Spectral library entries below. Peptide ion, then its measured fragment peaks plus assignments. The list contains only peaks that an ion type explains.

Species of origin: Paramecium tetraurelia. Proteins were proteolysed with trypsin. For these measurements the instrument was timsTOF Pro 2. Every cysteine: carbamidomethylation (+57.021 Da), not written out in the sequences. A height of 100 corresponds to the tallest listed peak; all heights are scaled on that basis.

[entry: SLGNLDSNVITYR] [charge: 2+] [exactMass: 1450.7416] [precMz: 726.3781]
mz        I (%)     Ion
-----------------------------
967.479   100       y8
1251.611  55        y11
173.128   54        a2
852.454   47        y7
175.118   14        y1
765.427   13        y6
439.226   13        y3
201.123   13        b2
552.311   13        y4
583.265   9         b6-NH3
240.134   8         b3-H2O
P(correct): 99%

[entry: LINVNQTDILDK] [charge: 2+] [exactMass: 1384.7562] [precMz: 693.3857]
mz        I (%)     Ion
-----------------------------
946.479   100       y8
199.180   81        a2
1159.597  67        y10
341.217   33        b3
227.174   29        b2
186.123   27        int. NV-CO
1045.540  25        y9
704.385   15        y6
129.102   14        y1-H2O
832.443   10        y7
147.113   9         y1
262.138   8         y2
375.224   7         y3
214.117   7         int. NV
603.332   7         y5
228.134   6         int. IN
130.086   6         y1-NH3
P(correct): 99%